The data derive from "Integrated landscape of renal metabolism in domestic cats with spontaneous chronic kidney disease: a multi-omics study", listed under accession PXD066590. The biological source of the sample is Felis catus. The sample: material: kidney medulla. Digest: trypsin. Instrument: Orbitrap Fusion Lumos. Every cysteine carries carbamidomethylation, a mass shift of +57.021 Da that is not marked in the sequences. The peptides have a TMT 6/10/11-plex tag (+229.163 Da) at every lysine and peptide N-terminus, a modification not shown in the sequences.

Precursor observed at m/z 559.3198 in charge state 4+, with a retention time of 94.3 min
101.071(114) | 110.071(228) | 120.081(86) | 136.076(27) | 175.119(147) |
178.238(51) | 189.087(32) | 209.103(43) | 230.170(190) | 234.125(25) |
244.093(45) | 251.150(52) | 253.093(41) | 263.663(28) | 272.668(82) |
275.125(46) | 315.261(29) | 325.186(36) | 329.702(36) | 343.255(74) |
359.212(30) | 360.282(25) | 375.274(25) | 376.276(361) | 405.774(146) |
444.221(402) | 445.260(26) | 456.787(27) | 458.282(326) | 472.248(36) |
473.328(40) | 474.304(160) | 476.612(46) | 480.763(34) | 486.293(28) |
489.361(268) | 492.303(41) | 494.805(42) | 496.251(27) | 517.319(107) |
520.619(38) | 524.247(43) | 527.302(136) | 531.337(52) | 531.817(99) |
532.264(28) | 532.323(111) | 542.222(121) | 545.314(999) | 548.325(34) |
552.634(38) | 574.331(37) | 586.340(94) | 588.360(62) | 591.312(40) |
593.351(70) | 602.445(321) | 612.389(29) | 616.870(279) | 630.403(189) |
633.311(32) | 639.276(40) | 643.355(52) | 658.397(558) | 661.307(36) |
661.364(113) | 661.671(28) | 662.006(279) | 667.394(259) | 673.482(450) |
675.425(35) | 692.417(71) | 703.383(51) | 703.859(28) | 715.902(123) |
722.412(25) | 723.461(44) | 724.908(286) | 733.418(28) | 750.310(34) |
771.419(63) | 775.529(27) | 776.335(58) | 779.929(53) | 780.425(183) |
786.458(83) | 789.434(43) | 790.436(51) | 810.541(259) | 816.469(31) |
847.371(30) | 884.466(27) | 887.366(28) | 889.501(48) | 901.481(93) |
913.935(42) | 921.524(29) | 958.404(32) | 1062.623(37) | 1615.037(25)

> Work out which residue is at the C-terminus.
K, that is, lysine.

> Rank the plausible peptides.
- LDSLQDTGIDHHALLK (99%)

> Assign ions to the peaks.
{"101.071": "imm(Q)", "110.071": "imm(H)", "209.103": "internal HA", "230.170": "whole tag", "244.093": "internal QD", "253.093": "internal DH", "275.125": "internal HH", "315.261": "a1", "343.255": "b1", "376.276": "y1", "405.774": "y5^2", "445.260": "y10^3", "458.282": "b2", "474.304": "y6^2", "489.361": "y2", "517.319": "a3", "527.302": "b3-H2O", "531.817": "y7^2", "532.323": "y7^2 13C", "545.314": "b3", "588.360": "y8^2", "602.445": "y3", "616.870": "y9^2", "630.403": "a4", "658.397": "b4", "667.394": "y10^2", "673.482": "y4", "703.859": "b11-H2O^2", "715.902": "y11-H2O^2", "724.908": "y11^2", "779.929": "y12-H2O^2", "780.425": "y12-NH3^2", "786.458": "b5", "810.541": "y5", "884.466": "b6-NH3", "901.481": "b6", "1062.623": "y7"}

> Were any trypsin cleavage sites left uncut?
It has none.

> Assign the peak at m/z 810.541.
m/z 810.541: y5, the last 5 residues (HALLK), charge 1+.

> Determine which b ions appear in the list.
b1, b2, b3, b4, b5 and b6.